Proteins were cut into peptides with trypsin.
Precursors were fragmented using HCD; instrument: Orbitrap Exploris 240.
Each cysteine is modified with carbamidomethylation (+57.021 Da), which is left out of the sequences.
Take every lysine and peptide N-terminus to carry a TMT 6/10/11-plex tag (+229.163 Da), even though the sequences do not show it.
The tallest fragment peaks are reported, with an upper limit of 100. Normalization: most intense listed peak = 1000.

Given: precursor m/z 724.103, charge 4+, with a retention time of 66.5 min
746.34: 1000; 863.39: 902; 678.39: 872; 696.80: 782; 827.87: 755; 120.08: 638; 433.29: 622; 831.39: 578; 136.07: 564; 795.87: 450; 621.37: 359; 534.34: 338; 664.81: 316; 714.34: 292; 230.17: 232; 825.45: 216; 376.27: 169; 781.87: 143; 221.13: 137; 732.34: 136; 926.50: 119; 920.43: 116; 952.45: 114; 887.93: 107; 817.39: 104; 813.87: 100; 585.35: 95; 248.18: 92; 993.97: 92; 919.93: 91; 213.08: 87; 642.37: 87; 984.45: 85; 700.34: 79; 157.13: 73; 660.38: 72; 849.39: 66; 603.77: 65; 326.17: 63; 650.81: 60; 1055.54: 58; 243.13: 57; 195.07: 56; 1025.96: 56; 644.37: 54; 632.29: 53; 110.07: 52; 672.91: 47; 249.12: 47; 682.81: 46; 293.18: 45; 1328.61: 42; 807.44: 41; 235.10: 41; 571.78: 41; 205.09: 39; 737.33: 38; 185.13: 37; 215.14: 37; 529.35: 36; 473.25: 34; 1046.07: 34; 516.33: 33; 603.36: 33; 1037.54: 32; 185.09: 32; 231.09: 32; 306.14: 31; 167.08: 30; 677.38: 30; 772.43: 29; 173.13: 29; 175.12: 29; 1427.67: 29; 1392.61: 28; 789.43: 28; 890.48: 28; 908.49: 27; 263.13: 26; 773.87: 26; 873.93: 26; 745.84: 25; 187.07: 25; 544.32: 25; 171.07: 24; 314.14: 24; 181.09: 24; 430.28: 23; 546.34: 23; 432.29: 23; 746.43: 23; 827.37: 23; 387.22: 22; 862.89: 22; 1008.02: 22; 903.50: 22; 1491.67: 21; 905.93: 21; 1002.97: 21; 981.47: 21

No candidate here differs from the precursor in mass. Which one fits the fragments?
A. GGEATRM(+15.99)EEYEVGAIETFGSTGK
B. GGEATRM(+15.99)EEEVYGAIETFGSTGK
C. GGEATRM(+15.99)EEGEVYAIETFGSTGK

Best fit: C

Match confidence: near certain
Marked peaks:
120.08: F immonium
136.07: Y immonium
157.13: int(AI-CO)
185.13: int(AI)
187.07: int(GE)
205.09: int(FG)
213.08: int(ET-H2O)
215.14: int(IE-CO)
221.13: int(TF-CO)
230.17: whole tag
231.09: int(ET)
235.10: int(YA)
243.13: int(IE)
249.12: int(TF)
263.13: int(VY)
306.14: int(TFG)
376.27: y1
433.29: y2
473.25: b3
516.33: y3-H2O
534.34: y3
603.36: y4-H2O
603.77: b9++
621.37: y4
632.29: b10++
660.38: y5-H2O
678.39: y5
696.80: b11++
737.33: b12-H2O++
746.34: b12++
807.44: y6-H2O
825.45: y6
827.87: b13++
863.39: b14++
908.49: y7-H2O
919.93: b15++
920.43: b15++ iso1
926.50: y7
984.45: b16++
1025.96: b17-H2O++
1037.54: y8-H2O
1055.54: y8
1328.61: b11-CH4SO
1392.61: b11
1427.67: b12-CH4SO
1491.67: b12